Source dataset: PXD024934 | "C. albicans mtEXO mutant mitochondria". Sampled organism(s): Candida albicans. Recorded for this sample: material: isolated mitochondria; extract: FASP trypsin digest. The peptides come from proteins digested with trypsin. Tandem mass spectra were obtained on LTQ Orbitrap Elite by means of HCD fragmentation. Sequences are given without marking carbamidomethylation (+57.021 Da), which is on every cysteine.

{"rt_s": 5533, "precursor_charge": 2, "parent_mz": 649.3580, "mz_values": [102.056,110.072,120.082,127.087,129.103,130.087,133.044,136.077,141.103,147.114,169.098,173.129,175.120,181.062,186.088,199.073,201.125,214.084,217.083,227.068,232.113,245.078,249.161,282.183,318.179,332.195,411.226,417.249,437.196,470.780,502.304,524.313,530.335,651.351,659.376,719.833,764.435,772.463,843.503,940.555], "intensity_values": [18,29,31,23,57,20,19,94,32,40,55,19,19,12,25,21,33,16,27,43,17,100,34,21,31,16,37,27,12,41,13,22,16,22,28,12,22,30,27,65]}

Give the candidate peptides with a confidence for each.
EDLPAIEIVGNK
Reliability: confident

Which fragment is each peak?
245.078 b2 | 940.555 y9 | 129.103 y1-18 | 169.098 int PA | 227.068 b2-18 | 470.780 y9^2+ | 147.114 y1 | 411.226 int PAIE | 141.103 int PA-28 | 318.179 y3 | 772.463 y7 | 659.376 y6 | 843.503 y8 | 217.083 a2 | 417.249 y4 | 524.313 int PAIEI | 282.183 int LPA | 130.087 y1-17 | 102.056 a1 | 530.335 y5

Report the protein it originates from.
pH-responsive protein 2 (PHR2, O13318), residues 23 to 34.

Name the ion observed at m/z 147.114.
The m/z 147.114 peak is y1, meaning the last residue (K), charge 1+.

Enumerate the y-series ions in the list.
y1, y3, y4, y5, y6, y7, y8 and y9.